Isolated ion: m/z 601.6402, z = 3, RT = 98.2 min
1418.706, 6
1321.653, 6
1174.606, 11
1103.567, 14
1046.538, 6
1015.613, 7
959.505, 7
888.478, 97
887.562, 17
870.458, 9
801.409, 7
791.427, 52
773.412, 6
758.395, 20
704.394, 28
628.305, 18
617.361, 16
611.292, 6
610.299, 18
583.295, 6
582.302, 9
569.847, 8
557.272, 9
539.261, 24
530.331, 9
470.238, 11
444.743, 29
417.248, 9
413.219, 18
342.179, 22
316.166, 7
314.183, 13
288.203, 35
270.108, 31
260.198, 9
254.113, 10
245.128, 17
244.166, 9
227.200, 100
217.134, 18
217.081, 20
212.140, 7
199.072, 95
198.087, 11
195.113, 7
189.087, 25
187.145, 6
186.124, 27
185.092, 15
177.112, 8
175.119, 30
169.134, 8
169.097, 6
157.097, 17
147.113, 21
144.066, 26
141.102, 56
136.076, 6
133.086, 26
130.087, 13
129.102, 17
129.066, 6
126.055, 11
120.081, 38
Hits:
* DTAPPFAGSAPSSSLELR, 0.90
Modified residues: none
Molecular formula: C78H123N21O28
Mass error: +7.8 ppm
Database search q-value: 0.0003
Neutral mass: 1801.899 Da
Order not fixed by the main ion series: D1-T2, P4-F6
Explained peaks: 120.081 -> imm(F) | 129.066 -> int. AG | 141.102 -> int. AP-28 | 157.097 -> int. PS-28 | 169.097 -> int. AP | 175.119 -> y1 | 185.092 -> int. PS | 189.087 -> a2 | 195.113 -> int. PP | 199.072 -> b2-18 | 217.081 -> b2 | 217.134 -> int. PF-28 | 245.128 -> int. PF | 270.108 -> b3-18 | 288.203 -> y2 | 316.166 -> int. PFA | 342.179 -> int. PPF | 413.219 -> int. APPF | 417.248 -> y3 | 444.743 -> y8(2+) | 470.238 -> int. PPFAG | 530.331 -> y4 | 557.272 -> int. PPFAGS | 617.361 -> y5 | 704.394 -> y6 | 758.395 -> y15(2+) | 773.412 -> y7-18 | 791.427 -> y7 | 870.458 -> y8-18 | 888.478 -> y8 | 959.505 -> y9 | 1046.538 -> y10 | 1103.567 -> y11 | 1174.606 -> y12

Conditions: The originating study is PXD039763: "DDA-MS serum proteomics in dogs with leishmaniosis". Sample species: Canis lupus familiaris. Sample details: material: serum; extract: SCX elution 100 mM NH4HCO3. The protease used was trypsin. The peptides were measured on Q Exactive.